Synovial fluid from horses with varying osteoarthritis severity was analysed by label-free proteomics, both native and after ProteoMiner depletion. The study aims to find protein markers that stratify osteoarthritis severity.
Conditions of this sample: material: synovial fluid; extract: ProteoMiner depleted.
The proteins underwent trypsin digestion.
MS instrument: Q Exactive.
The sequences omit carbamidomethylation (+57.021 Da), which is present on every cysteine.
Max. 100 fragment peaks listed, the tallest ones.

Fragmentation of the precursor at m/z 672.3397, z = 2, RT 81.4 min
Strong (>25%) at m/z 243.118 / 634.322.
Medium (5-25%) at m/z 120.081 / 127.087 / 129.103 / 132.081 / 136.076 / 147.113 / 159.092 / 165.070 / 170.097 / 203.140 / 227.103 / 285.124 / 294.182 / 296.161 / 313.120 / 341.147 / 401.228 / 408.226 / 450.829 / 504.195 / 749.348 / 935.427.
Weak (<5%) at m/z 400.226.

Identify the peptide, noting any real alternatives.
- [Gln->pyro-Glu]-QLALWDPENFK 0.99

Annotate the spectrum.
147.113 y1; 294.182 y2; 408.226 y3; 634.322 y5; 749.348 y6; 935.427 y7; 296.161 b3; 129.103 y1-H2O; 341.147 int(PEN); 120.081 imm F; 159.092 imm W

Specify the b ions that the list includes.
b3.

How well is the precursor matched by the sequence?
The error is +6.8 ppm, given a calculated m/z of 672.3352.